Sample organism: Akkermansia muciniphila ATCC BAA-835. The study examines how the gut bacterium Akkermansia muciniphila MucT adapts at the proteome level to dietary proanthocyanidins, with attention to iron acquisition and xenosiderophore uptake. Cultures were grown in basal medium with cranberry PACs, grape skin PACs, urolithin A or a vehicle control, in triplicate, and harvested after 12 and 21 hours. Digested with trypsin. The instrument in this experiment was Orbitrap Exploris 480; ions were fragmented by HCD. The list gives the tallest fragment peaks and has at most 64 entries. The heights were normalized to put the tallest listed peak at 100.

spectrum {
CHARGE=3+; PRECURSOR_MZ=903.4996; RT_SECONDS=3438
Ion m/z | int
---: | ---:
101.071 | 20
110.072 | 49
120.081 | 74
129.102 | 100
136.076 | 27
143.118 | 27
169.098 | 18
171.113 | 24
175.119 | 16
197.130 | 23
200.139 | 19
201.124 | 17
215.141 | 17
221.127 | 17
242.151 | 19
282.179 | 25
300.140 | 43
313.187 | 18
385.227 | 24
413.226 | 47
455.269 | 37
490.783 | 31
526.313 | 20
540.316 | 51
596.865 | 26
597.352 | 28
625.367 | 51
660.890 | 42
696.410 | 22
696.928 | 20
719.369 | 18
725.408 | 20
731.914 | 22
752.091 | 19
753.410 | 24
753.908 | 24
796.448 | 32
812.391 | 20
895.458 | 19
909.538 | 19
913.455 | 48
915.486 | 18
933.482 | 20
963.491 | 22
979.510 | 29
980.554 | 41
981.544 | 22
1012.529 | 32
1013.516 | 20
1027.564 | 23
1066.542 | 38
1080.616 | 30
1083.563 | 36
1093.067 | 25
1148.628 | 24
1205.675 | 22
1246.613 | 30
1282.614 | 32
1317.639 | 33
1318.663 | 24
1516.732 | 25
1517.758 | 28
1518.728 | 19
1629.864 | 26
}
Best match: MPAIIAGAAIAVLGAAAYAVTGYMGEKK (75%); else PMAIIAGAAIAVLGAAAYAVTGYMGEKK (10%)
Annotated peaks under the best match:
m/z 129.10: y1-H2O
m/z 913.46: y8
m/z 413.23: b4
m/z 300.14: b3
m/z 980.55: b11
m/z 1066.54: y10-NH3
m/z 1083.56: y10
m/z 1317.64: y12
m/z 1012.53: y9
m/z 796.45: b9
m/z 1246.61: y11
m/z 597.35: b6
m/z 136.08: immonium Y
m/z 1629.86: y16
m/z 1516.73: y15
m/z 1148.63: y24^2+
m/z 812.39: y7
m/z 725.41: b8
m/z 526.31: b5
m/z 909.54: b10
m/z 895.46: y8-H2O
m/z 242.15: internal-IAG